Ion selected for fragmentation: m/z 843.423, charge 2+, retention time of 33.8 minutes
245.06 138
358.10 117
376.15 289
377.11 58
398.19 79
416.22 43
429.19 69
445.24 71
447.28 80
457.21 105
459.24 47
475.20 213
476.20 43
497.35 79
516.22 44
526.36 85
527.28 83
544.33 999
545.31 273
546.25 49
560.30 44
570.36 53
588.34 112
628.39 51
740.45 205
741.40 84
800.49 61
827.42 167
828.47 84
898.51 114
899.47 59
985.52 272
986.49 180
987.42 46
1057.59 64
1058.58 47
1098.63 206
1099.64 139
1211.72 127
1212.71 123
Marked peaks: y4 at 447.28 | y5 +P at 544.33 | y7 +PV at 740.45 | y8 +S at 827.42 | y9 +A at 898.51 | y10 +S at 985.52 | y11 +I at 1098.63 | y12 +I at 1211.72 | b2 +ED at 245.06 | b3 +M at 376.15 | b4 +V at 475.20 | b5 +I at 588.34 | y4-H2O at 429.19 | y5-H2O at 526.36 | b3-H2O at 358.10 | b4-H2O at 457.21 | b5-H2O at 570.36 | a5 at 560.30 | b3 iso1 at 377.11 | b4 iso1 at 476.20 | y5 iso1 at 545.31 | y7 iso1 at 741.40 | y8 iso1 at 828.47 | y9 iso1 at 899.47 | y10 iso1 at 986.49 | y11 iso1 at 1099.64 | y12 iso1 at 1212.71
Possible peptides:
* EDMVIISASPVPGNEK: 0.99
Modifications: none; Bonds covered: 10 of 15; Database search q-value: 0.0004; Order not fixed by the main ion series: E1-D2, P10-V11, G13-K16

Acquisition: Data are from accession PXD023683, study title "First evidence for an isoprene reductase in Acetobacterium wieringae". The proteins were cleaved with trypsin. Precursors were fragmented using HCD; instrument: Orbitrap Fusion Lumos. Fragment tolerance: 0.5 m/z.